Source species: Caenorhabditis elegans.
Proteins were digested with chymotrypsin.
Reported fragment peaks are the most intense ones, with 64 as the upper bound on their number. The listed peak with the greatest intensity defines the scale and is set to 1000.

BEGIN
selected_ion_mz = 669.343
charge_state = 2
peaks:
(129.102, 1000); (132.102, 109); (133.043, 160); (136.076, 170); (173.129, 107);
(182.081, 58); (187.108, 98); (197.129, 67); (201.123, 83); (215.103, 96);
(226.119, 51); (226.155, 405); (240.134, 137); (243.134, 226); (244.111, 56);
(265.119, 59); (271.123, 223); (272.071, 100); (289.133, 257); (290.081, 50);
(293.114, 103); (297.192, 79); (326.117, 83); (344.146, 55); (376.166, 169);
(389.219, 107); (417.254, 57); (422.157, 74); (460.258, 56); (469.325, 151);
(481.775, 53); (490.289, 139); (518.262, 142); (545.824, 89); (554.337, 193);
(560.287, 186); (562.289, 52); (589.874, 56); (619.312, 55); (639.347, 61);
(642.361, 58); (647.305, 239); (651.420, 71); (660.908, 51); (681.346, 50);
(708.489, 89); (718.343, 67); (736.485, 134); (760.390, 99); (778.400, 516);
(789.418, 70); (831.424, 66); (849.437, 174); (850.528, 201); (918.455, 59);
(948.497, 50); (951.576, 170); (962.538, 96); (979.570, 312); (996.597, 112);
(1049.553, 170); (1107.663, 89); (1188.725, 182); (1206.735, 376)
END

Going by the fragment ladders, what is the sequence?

Precursor m/z = 669.343, charge = 2+, neutral mass = 1336.671 Da.

Here is the y series, read from the C-terminus and starting from water plus a proton (19.018):
y1 132.102: +113.084 = L/I
y? 681.346: +549.244 = a gap (residues unknown)
y? 778.400: +97.054 = P
y? 849.437: +71.037 = A
y? 1049.553: +200.116 = perhaps L/I + S, or T + V (order unknown)
Remaining mass between the last y ion and MH+: 288.13 = perhaps C(+57.02) + K (order unknown)

b ladder, starting at 1.007 for a proton, read from the N-terminus:
b2 289.133: +288.126 = perhaps C(+57.02) + K (order unknown)
b3 376.166: +87.033 = S
b5 560.287: +184.121 = perhaps A + L/I (order unknown)
b? 948.497: +388.210 = a gap (residues unknown)
Final b -> MH+ less water: 371.17 = a gap (residues unknown)

Joining the ladders at b 376.166 and y 849.437: 113.08 = L/I
Joining the ladders at b 948.497 and y 681.346: 291.16 = perhaps K + Y (order unknown)
Joining the ladders at b 948.497 and y 132.102: 258.09 = possibly E + E

Reading, N- to C-terminus: {288.126}SLAP{291.16}{258.09}L (unresolved stretches are given as masses). Leu and Ile weigh the same, so both are written L.

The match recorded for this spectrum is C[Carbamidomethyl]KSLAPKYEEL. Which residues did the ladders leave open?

- C[Carbamidomethyl]K: calculated 288.126, observed 288.126
- KY: calculated 291.158, observed 291.16
- EE: calculated 258.085, observed 258.09
The peptide's calculated mass is 1336.670 Da.

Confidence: confident, 98%
Fragment ions: y6 = 778.40 | b2 = 289.13 | PKYEE internal = 647.31 | y2-H2O = 243.13 | b2-H2O = 271.12 | b5 = 560.29 | y7 = 849.44 | y9 = 1049.55 | immonium Y = 136.08 | b3 = 376.17 | a1 = 133.04 | PKYE internal = 518.26 | y1 = 132.10 | PKY internal = 389.22 | y6-H2O = 760.39 | APK internal = 297.19 | YEE internal = 422.16 | y7-H2O = 831.42 | APKY internal = 460.26 | b8 = 948.50 | y5 = 681.35